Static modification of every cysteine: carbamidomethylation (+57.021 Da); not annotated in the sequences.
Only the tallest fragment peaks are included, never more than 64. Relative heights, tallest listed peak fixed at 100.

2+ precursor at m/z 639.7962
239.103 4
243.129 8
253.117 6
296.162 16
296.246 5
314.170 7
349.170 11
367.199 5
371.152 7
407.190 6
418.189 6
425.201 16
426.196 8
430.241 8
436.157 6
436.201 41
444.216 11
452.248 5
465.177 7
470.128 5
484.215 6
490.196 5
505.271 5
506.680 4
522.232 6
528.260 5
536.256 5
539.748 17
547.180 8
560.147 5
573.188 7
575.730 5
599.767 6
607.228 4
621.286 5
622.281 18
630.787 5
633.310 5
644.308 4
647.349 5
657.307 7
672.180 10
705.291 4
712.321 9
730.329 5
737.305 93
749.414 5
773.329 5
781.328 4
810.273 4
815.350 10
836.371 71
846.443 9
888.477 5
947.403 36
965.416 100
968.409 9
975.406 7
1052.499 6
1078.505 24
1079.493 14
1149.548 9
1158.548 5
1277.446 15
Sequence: EALEVDWSSDK
Estimated confidence: confident, 99%
Other contenders: none close
PTMs: none
Cleavages seen: 8 of 10
Protein match: SUMO-activating enzyme subunit 1 (SAE1, A2VE14)
Measured neutral mass: 1277.578 Da
Labelled peaks:
965.416  y8
737.305  y6
836.371  y7
436.201  y4
947.403  y8-H2O
1078.505  y9
622.281  y5
539.748  y9 2+
296.162  b3-H2O
425.201  b4-H2O
349.170  y3
1149.548  y10
314.170  b3
657.307  b6
418.189  y4-H2O
630.787  precursor-H2O 2+

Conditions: Derived from Bos taurus. Embryo pools lysed, reduced, alkylated and Trypsin/LysC digested with PreOmics iST kit; one embryo-equivalent (~300 ng) on Aurora C18 nanoLC column, 120 min gradient, timsTOF Pro DDA-PASEF; spectral counting quantification. The sample was digested using trypsin. Measurements were performed with timsTOF Pro as the instrument.